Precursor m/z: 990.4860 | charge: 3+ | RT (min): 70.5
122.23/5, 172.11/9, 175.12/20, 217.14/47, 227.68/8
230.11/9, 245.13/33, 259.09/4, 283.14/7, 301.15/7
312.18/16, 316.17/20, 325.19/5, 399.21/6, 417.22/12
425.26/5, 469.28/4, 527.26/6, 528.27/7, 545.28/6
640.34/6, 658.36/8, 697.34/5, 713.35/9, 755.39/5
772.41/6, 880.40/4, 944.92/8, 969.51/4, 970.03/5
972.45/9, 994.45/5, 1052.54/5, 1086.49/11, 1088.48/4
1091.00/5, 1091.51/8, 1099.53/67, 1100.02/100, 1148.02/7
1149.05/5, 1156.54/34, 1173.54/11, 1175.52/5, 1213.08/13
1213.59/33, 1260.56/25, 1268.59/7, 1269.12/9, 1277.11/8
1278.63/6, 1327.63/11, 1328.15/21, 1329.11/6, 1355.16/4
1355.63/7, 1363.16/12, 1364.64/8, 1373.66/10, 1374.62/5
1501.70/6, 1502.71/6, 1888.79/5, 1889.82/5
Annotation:
- y1 +R, 175.12
- y2 +H, 312.18
- y3 +I, 425.26
- y5 +C[+57.0215]Q, 713.35
- y7 +C[+57.0215]V, 972.45
- y8 +N, 1086.49
- y9 +S, 1173.54
- y10 +S, 1260.56
- y11 +L, 1373.66
- y12 +Q, 1501.70
- y14++ +EE, 880.40
- y15++ +E, 944.92
- y16++ +V, 994.45
- y18++ +PL, 1099.53
- y19++ +N, 1156.54
- y20++ +L, 1213.08
- y21++ +Q, 1277.11
- y22++ +T, 1327.63
- y23++ +A, 1363.16
- b2 +ML, 245.13
- b3 +A, 316.17
- b4 +T, 417.22
- b5 +Q, 545.28
- b6 +L, 658.36
- b7 +N, 772.41
- y11-H2O, 1355.63
- y18-NH3++, 1091.00
- y19-NH3++, 1148.02
- y21-NH3++, 1268.59
- b4-H2O, 399.21
- b5-H2O, 527.26
- b6-H2O, 640.34
- a2, 217.14
- int(TQ), 230.11
- int(EE), 259.09
- int(ATQ-H2O), 283.14
- int(ATQ), 301.15
- int(LNP), 325.19
- y20++ isotope, 1213.59
- y12 isotope, 1502.71
Ranking:
1. MLATQLNPLVEEEQLSSNC[+57.0215]VC[+57.0215]QIHR, 0.90
Modifications: carbamidomethylation on C19 and carbamidomethylation on C21
Elemental formula: C123H205N37O42S3
Cleavages seen: 19 of 24
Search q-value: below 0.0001
Organism: Homo sapiens
Peptide ends: one end was not made by the enzyme

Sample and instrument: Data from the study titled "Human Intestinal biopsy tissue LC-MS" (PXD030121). The material is from Homo sapiens. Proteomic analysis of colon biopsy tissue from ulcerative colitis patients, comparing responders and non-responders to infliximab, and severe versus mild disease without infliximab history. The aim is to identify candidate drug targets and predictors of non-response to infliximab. Proteins were digested with trypsin. Fragmentation: HCD; instrument: Orbitrap Exploris 480.